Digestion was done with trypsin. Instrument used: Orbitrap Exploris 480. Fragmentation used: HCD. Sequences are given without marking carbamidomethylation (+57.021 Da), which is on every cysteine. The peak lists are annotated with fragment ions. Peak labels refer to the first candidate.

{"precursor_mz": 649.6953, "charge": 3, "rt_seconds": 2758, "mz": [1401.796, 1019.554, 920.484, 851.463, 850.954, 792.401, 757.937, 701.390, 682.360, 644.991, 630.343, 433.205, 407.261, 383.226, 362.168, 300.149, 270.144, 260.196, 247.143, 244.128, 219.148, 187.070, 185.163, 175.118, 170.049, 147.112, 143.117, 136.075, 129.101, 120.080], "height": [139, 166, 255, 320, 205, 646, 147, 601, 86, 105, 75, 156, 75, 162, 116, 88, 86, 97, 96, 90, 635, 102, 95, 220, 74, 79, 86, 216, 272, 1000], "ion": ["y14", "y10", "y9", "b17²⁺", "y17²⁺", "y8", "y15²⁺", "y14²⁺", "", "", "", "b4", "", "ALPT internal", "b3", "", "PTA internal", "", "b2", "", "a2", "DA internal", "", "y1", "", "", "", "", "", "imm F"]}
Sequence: FVDALPTALVKPFSGSAAR, 0.99
Molecular formula: C90H143N23O25
Monoisotopic mass: 1946.0625 Da
Error: +0.8 ppm
Explained intensity: 78%
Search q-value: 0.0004